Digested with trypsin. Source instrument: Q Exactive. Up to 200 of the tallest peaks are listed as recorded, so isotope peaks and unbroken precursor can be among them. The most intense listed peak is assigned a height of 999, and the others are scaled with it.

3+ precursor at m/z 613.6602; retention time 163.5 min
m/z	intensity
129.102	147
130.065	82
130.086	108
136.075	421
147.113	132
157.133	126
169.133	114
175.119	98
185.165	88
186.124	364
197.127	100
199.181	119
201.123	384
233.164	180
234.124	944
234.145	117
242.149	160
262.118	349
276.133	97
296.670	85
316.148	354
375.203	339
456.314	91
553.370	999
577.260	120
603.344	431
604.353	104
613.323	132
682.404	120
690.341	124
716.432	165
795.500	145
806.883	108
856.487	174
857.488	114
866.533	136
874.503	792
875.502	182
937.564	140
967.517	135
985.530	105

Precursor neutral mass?
M = (m/z − 1.00728) × 3 = 1837.959 Da.

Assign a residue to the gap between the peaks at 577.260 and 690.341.
Here the gap is 113.081, a match for leucine or isoleucine (L/I) with its residue mass of 113.084.

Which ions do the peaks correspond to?
y1+ 147.113, y5+ 603.344, y6+ 716.432, y8+ 874.503, b2+ 262.118, b3+ 375.203, b5+ 577.260, b6+ 690.341, y1-H2O+ 129.102, y1-NH3+ 130.086, y8-H2O+ 856.487, y9-NH3+ 985.530, a2+ 234.124, int IS 201.123, int QI 242.149, int FQ 276.133, int ISD 316.148, y5+ iso1 604.353, y8-H2O+ iso1 857.488, y8+ iso1 875.502

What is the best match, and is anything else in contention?
NFISDLFQGTLTNQIK (near certain)

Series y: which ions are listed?
y1, y5, y6 and y8.

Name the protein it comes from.
Ubiquitin carboxyl-terminal hydrolase 13 (UBP13, P38187), residues 472 to 487.

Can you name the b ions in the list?
b2, b3, b5 and b6.